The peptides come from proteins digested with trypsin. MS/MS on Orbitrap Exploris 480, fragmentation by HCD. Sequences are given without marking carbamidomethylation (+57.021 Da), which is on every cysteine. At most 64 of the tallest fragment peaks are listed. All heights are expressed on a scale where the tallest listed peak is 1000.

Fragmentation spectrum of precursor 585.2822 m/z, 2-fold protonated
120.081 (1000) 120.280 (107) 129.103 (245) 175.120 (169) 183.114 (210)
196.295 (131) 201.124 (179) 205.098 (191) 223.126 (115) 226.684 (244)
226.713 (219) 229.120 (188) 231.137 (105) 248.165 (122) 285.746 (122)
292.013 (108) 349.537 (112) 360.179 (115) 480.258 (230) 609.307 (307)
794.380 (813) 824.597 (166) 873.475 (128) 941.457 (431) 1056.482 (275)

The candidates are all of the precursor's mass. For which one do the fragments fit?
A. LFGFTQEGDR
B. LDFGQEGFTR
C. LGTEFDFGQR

Option: B; peptide: LDFGQEGFTR.

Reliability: 0.99
Assigned peaks: 120.081 is immonium F, 175.120 is y1+, 201.124 is a2+, 205.098 is internal FG, 229.120 is b2+, 360.179 is y6-H2O++, 480.258 is y4+, 609.307 is y5+, 794.380 is y7+, 941.457 is y8+, 1056.482 is y9+